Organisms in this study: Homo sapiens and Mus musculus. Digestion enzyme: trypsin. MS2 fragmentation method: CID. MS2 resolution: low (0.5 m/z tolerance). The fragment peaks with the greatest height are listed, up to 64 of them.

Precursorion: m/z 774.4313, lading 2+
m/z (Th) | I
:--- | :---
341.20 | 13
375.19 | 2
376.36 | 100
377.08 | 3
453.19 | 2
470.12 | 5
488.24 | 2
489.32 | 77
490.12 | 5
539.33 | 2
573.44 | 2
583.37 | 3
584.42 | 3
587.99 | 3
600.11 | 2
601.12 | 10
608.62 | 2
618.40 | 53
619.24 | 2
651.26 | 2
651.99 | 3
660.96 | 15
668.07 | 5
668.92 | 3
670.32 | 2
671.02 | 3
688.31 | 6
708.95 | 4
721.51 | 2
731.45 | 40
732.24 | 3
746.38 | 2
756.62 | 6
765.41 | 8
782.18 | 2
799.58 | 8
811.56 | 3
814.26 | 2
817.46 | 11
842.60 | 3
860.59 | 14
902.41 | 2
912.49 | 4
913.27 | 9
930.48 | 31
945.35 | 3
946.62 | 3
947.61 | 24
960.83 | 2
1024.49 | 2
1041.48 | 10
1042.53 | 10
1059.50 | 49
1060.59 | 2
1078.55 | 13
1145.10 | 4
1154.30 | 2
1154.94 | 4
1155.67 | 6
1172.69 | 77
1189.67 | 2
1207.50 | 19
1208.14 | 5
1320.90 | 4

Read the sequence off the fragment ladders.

Since the precursor at m/z 774.4313 has charge 2+, its neutral mass is 1546.848 Da.

Take water plus a proton (19.018) as the start and read the y series from the C-terminus:
y1 376.36: +357.34 = K(+229.16)
y2 489.32: +112.96 = L/I
y3 618.40: +129.08 = E
y4 731.45: +113.05 = L/I
y5 860.59: +129.14 = E
y6 947.61: +87.02 = S
y7 1078.55: +130.94 = M
y8 1207.50: +128.95 = E
y9 1320.90: +113.40 = L/I
Subtract the last y ion from the whole peptide (MH+): 226.96 = a gap, perhaps A + R, or L/I + N, or Q + V

b series, N-terminal residue first, counted from a proton (1.007):
b ion 341.20: +340.19 = an unassigned stretch
b ion 470.12: +128.92 = E
b ion 601.12: +131.00 = M
b ion 688.31: +87.19 = S
b ion 817.46: +129.15 = E
b ion 930.48: +113.02 = L/I
b ion 1059.50: +129.02 = E
b ion 1172.69: +113.19 = L/I
MH+ less water exceeds the last b ion by 357.15, corresponding to K(+229.16)

Reading, N- to C-terminus: [226.96 Da]LEMSELELK(+229.16) (unresolved stretches are given as masses). L is written for L/I.

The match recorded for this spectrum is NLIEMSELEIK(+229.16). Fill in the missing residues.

Gap 226.96 -> NL (227.127)
Total: 1546.848 Da calculated, 1546.848 Da from the precursor.

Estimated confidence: 99%
Ions assigned: 376.36 (y1+) | 489.32 (y2+) | 618.40 (y3+) | 731.45 (y4+) | 860.59 (y5+) | 947.61 (y6+) | 1078.55 (y7+) | 1207.50 (y8+) | 1320.90 (y9+) | 660.96 (y9++) | 341.20 (b3+) | 470.12 (b4+) | 601.12 (b5+) | 688.31 (b6+) | 817.46 (b7+) | 930.48 (b8+) | 1059.50 (b9+) | 1172.69 (b10+) | 842.60 (y5-H2O+) | 1189.67 (y8-H2O+) | 453.19 (b4-NH3+) | 583.37 (b5-H2O+) | 670.32 (b6-H2O+) | 912.49 (b8-H2O+) | 913.27 (b8-NH3+) | 1041.48 (b9-H2O+) | 1042.53 (b9-NH3+) | 1155.67 (b10-NH3+) | 765.41 (precursor-H2O++) | 490.12 (y2+ isotope) | 619.24 (y3+ isotope)